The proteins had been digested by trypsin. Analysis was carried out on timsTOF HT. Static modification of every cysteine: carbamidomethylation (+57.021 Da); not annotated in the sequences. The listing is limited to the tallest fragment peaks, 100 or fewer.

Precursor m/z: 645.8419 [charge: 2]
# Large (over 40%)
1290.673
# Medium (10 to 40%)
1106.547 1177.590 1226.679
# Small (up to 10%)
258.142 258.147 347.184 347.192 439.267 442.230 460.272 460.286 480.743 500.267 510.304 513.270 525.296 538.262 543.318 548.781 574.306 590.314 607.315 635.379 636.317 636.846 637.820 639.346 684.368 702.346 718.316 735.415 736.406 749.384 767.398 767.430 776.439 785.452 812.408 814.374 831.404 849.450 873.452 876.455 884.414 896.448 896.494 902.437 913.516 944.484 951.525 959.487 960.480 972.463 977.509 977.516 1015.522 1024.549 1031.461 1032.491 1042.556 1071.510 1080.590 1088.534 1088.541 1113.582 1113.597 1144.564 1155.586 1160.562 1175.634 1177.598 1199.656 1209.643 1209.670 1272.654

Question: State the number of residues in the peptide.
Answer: It has 11 residues.

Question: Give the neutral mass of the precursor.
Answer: (m/z − 1.00728) × 2 = 1289.669 Da.

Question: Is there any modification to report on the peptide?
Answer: Yes. Mods: oxidation on M7.

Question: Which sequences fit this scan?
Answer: IAEQNKM(ox)LAEK (prob. 0.99)

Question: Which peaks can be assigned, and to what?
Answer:
m/z 258.147: y2-H2O
m/z 347.192: y3
m/z 442.230: b4
m/z 460.272: y4
m/z 480.743: y8-NH3++
m/z 538.262: b5-H2O
m/z 607.315: y5
m/z 684.368: b6
m/z 735.415: y6
m/z 785.452: y7-CH4SO
m/z 814.374: b7-NH3
m/z 831.404: b7
m/z 849.450: y7
m/z 913.516: y8-CH4SO
m/z 944.484: b8
m/z 951.525: b9-CH4SO
m/z 959.487: y8-H2O
m/z 960.480: y8-NH3
m/z 977.509: y8
m/z 1015.522: b9
m/z 1042.556: y9-CH4SO
m/z 1088.541: y9-H2O
m/z 1106.547: y9
m/z 1113.597: y10-CH4SO
m/z 1144.564: b10
m/z 1160.562: y10-NH3
m/z 1177.590: y10
m/z 1290.673: precursor

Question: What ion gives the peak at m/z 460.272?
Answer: Assignment for m/z 460.272: y4, i.e. the last 4 residues (LAEK), charge 1+.

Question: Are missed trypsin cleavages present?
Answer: 1, on the C-terminal side of K6.

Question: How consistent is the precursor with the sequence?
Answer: Calculated m/z: 645.8397; error: +3.3 ppm.